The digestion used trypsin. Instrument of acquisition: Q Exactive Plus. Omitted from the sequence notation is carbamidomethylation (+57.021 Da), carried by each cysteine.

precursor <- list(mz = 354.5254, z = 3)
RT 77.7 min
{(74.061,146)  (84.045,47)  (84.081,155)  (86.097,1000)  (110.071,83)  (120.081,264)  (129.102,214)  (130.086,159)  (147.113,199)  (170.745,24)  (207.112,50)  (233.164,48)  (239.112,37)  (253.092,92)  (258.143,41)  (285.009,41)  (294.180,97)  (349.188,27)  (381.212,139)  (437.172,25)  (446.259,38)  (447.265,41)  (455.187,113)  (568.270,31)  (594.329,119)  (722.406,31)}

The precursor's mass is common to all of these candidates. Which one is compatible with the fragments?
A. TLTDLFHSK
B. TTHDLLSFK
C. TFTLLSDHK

It's B: TTHDLLSFK.

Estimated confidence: 99%
Peaks accounted for: 147.113 = y1, 74.061 = y1^2+, 294.180 = y2, 381.212 = y3, 722.406 = y6, 455.187 = b4, 568.270 = b5, 129.102 = y1-H2O, 130.086 = y1-NH3, 437.172 = b4-H2O, 239.112 = internal TH, 253.092 = internal HD, 84.081 = immonium K-NH3, 86.097 = immonium L/I, 110.071 = immonium H, 120.081 = immonium F